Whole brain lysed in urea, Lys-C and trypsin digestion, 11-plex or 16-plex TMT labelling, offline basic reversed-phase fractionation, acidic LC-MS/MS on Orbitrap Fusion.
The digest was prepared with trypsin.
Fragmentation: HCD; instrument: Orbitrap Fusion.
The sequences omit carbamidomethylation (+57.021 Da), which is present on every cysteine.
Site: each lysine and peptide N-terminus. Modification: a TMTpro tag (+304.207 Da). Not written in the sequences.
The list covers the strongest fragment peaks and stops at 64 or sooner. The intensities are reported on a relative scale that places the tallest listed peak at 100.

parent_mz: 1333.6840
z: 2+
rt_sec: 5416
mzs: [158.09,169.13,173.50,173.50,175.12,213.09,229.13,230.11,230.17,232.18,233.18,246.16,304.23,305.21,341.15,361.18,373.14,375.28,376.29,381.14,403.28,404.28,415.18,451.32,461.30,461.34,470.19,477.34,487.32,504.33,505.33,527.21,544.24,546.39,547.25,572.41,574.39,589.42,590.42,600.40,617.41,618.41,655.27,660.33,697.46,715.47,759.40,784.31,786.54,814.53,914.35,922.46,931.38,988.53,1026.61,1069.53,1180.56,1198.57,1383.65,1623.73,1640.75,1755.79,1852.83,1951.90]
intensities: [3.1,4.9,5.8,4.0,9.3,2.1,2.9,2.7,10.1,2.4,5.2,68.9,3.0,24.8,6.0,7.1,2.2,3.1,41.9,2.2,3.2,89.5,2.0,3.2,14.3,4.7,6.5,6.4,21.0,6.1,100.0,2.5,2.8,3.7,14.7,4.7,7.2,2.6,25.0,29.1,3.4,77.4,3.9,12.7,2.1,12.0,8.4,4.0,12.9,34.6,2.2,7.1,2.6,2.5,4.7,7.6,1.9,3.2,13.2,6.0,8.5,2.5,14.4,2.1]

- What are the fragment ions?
  175.12 is y1 +R | 246.16 is y2 +A | 361.18 is y3 +D | 547.25 is y5 +GE | 660.33 is y6 +L | 759.40 is y7 +V | 922.46 is y8 +Y | 1069.53 is y9 +F | 1198.57 is y10 +E | 1383.65 is y12 +GQ | 1640.75 is y14 +QE | 1755.79 is y15 +D | 1852.83 is y16 +P | 1951.90 is y17 +V | 404.28 is b1 +V | 505.33 is b2 +T | 618.41 is b3 +L | 715.47 is b4 +P | 814.53 is b5 +V | 1026.61 is b7 +PD | 158.09 is y1-NH3 | 229.13 is y2-NH3 | 1180.56 is y10-H2O | 1623.73 is y14-NH3 | 487.32 is b2-H2O | 600.40 is b3-H2O | 697.46 is b4-H2O | 376.29 is a1 | 477.34 is a2 | 590.42 is a3 | 786.54 is a5 | 213.09 is internal-PD | 341.15 is internal-PDQ | 373.14 is internal-DQE | 415.18 is internal-LGED | 470.19 is internal-PDQE | 527.21 is internal-PDQEG | 655.27 is internal-PDQEGQ | 305.21 is intact tag

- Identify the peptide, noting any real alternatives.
    VTLPVPDQEGQEFYVLGEDAR: high, 99%

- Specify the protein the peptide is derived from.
  UBX domain protein 6 (Ubxn6, A0A0G2K012), residues 309 to 329.